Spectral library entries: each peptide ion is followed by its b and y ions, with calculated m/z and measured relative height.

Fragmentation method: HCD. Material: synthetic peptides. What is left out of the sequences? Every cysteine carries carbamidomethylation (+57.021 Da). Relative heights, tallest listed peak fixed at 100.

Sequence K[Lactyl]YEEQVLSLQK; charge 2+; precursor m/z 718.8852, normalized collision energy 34
147.113	100	y1
364.187	56	b2
493.229	52	b3
622.272	18	b4
750.330	16	b5
849.399	40	b6
962.483	11	b7
1049.515	29	b8

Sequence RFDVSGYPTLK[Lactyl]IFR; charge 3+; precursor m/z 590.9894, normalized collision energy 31
175.119	18	y1
303.156	1	b5++
304.177	2	b2
318.197	2	y4++
322.187	13	y2
374.739	2	y5++
413.198	5	b7++
419.204	11	b3
425.263	1	y6++
435.271	14	y3
461.725	2	b8++
473.790	48	y7++
512.248	4	b9++
518.272	2	b4
605.304	9	b5
627.348	3	y10++
635.388	49	y4
662.326	100	b6
748.472	37	y5
825.389	87	b7
849.519	42	y6
946.572	75	y7
1023.489	9	b9
1136.573	3	b10

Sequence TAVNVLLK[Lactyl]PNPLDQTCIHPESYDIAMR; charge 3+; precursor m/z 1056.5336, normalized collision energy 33
173.092	8	b2
175.119	100	y1
272.160	7	b3
386.203	13	b4
485.272	15	b5
490.281	17	y4
598.356	12	b6
918.980	8	b16++
974.948	11	y16++
984.445	9	y8
1081.498	45	y9
1218.557	15	y10
1331.641	7	y11

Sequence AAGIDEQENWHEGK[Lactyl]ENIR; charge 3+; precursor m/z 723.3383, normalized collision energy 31
143.081	32	b2
175.119	55	y1
200.103	51	b3
288.203	4	y2
313.187	14	b4
402.246	7	y3
428.214	3	b5
527.767	9	y8++
531.289	13	y4
557.257	3	b6
620.807	3	y9++
677.829	6	y10++
731.405	1	y5
742.350	15	y11++
788.426	28	y6
806.379	19	y12++
870.900	34	y13++
917.469	31	y7
928.401	100	b9
928.414	100	y14++
984.956	9	y15++
1013.467	28	y16++
1048.985	2	y17++
1054.528	18	y8
1114.480	1	b10
1240.607	1	y9
1354.650	11	y10
1483.692	7	y11
1740.794	2	y13

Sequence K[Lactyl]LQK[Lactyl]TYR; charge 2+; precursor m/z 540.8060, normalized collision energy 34
175.119	18	y1
314.207	15	b2
338.182	10	y2
384.206	2	y5++
439.230	17	y3
440.748	1	y6++
442.266	9	b3
639.346	30	y4
642.382	2	b4
743.430	1	b5
767.405	100	y5
880.489	41	y6

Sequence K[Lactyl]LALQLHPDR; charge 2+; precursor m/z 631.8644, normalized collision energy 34
175.119	23	y1
290.146	2	y2
314.207	32	b2
383.204	1	y6++
385.245	52	b3
387.199	68	y3
439.746	5	y7++
475.264	7	y8++
498.329	7	b4
524.258	36	y4
531.806	3	y9++
626.387	6	b5
637.342	28	y5
739.471	4	b6
765.400	35	y6
876.530	7	b7
878.484	37	y7
949.521	100	y8
1062.605	20	y9
1088.610	2	b9

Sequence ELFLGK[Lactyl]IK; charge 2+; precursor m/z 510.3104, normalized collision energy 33
147.113	9	y1
243.134	23	b2
260.197	15	y2
315.713	2	y5++
389.247	1	y6++
390.202	4	b3
460.313	8	y3
517.334	100	y4
630.419	54	y5
777.487	49	y6
890.571	2	y7